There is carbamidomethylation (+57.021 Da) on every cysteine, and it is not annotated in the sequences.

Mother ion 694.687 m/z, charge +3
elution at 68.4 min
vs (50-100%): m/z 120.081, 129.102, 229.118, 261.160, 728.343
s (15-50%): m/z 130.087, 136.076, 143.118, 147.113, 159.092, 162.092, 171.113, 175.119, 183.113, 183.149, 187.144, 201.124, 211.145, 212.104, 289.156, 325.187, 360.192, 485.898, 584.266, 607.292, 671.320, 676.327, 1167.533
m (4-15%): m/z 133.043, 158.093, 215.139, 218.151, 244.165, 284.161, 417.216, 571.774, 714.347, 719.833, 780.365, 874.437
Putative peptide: [+26.0157]-VYAGPEHPHQAQNPIAVEV
Estimated confidence: weak
Could also be: -
Neutral mass: 2081.039 Da
Peak identities: {"289.156": "b2", "360.192": "b3", "417.216": "b4", "780.365": "b7", "571.774": "b10^2", "607.292": "b11^2", "671.320": "b12^2", "728.343": "b13^2", "229.118": "y2-18", "719.833": "b13-17^2", "261.160": "a2", "143.118": "int. AV-28", "171.113": "int. AV", "183.149": "int. PI-28", "211.145": "int. PI", "212.104": "int. NP", "325.187": "int. NPI", "136.076": "Imm-Y"}

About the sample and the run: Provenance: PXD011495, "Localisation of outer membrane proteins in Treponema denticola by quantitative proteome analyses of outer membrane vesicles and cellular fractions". Sample organism: Treponema denticola ATCC 35405. The sample: strain: ATCC 35405. The protease used was trypsin. MS2 spectra: HCD, acquired on Q Exactive.